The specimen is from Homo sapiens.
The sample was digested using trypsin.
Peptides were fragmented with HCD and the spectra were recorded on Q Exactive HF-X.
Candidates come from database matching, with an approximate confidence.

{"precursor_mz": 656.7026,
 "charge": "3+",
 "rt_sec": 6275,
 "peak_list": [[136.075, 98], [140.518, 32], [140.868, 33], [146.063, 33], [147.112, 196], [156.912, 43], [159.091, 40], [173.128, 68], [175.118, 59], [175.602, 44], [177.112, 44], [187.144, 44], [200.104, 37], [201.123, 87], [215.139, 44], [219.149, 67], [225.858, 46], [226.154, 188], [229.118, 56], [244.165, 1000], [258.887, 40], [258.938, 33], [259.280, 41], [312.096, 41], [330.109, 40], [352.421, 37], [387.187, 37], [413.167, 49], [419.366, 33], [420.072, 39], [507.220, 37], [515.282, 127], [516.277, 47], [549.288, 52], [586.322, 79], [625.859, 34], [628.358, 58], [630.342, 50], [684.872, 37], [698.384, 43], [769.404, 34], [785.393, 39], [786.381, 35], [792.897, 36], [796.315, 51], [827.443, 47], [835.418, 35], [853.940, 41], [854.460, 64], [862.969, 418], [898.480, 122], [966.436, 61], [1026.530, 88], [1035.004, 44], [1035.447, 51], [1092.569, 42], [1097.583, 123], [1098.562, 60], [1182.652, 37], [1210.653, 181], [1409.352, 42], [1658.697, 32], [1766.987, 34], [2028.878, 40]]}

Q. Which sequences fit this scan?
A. [+42.0106]-MDLNRIIQALKGTIDPK
Posterior probability: 0.99
Other candidates: none found

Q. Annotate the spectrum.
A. a1 (146.063), y1 (147.112), internal TI-CO (187.144), internal QA (200.104), internal DL-CO (201.123), internal TI (215.139), y2-H2O (226.154), internal DL (229.118), y2 (244.165), internal GTID (387.187), b9++ (549.288), y6 (630.342), b12++ (698.384), b6 (785.393), b15-NH3++ (854.460), b15++ (862.969), b7 (898.480), b8 (1026.530), b9 (1097.583), a10 (1182.652), b10 (1210.653)